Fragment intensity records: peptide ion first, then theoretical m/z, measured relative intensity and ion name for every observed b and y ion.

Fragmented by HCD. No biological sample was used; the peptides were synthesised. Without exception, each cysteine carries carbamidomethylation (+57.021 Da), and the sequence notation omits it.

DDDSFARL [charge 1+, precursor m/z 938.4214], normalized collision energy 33
231.0612|60 [b2];288.2030|50 [y2];346.0881|120 [b3];359.2401|50 [y3];433.1201|210 [b4]
506.3085|40 [y4];580.1885|60 [b5];593.3406|999 [y5];651.2256|50 [b6];708.3675|639 [y6]
807.3268|130 [b7];823.3945|360 [y7]

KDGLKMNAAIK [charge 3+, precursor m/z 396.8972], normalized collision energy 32
147.1128|999 [y1];244.1292|179 [b2];260.1969|333 [y2];331.2340|179 [y3];388.2284|179 [y7^2]
394.2102|26 [b7^2];402.2711|179 [y4];414.2347|179 [b4];429.7287|103 [b8^2];444.7704|26 [y8^2]
465.2473|77 [b9^2];473.2811|205 [y9^2];521.7893|26 [b10^2];530.7946|307 [y10^2];542.3297|154 [b5]
647.3545|487 [y6];673.3702|26 [b6];775.4495|205 [y7];929.4873|103 [b9]

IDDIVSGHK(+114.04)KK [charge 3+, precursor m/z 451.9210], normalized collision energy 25
229.1183|100 [b2];344.1452|60 [b3];399.7327|40 [y6^2];449.2669|140 [y7^2];505.8089|90 [y8^2]
563.3224|509 [y9^2];620.8359|999 [y10^2];711.4260|20 [y5];798.4581|60 [y6];897.5265|30 [y7]

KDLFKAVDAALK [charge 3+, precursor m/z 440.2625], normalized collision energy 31
147.1128|881 [y1];244.1292|190 [b2];260.1969|405 [y2];308.6869|48 [y6^2];331.2340|167 [y3]
352.2105|95 [b6^2];357.2133|119 [b3];401.7447|71 [b7^2];402.2711|452 [y4];408.2529|238 [y8^2]
459.2582|190 [b8^2];481.7871|238 [y9^2];494.7767|71 [b9^2];504.2816|333 [b4];517.2980|999 [y5]
530.2953|48 [b10^2];538.3292|214 [y10^2];586.8373|71 [b11^2];595.8426|714 [y11^2];616.3665|666 [y6]
632.3766|167 [b5];687.4036|857 [y7];703.4138|143 [b6];802.4822|24 [b7];815.4985|238 [y8]
962.5670|48 [y9];1059.5834|95 [b10]

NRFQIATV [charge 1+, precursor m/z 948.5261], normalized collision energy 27
271.1513|856 [b2];418.2197|999 [b3];546.2783|523 [b4];730.3995|809 [b6];831.4471|666 [b7]

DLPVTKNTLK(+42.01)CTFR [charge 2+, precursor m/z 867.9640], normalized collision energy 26
229.1183|20 [b2];326.1711|70 [b3];423.2350|20 [y3];425.2395|30 [b4];526.2871|10 [b5]
583.2657|40 [y4];605.3240|40 [y9^2];655.8479|100 [y10^2];753.3712|40 [y5];753.9085|999 [y12^2]
768.4250|20 [b7];810.4505|280 [y13^2];866.4553|40 [y6];967.5030|60 [y7];1081.5459|200 [y8]
1209.6409|90 [y9];1310.6885|120 [y10];1409.7570|40 [y11];1506.8097|40 [y12]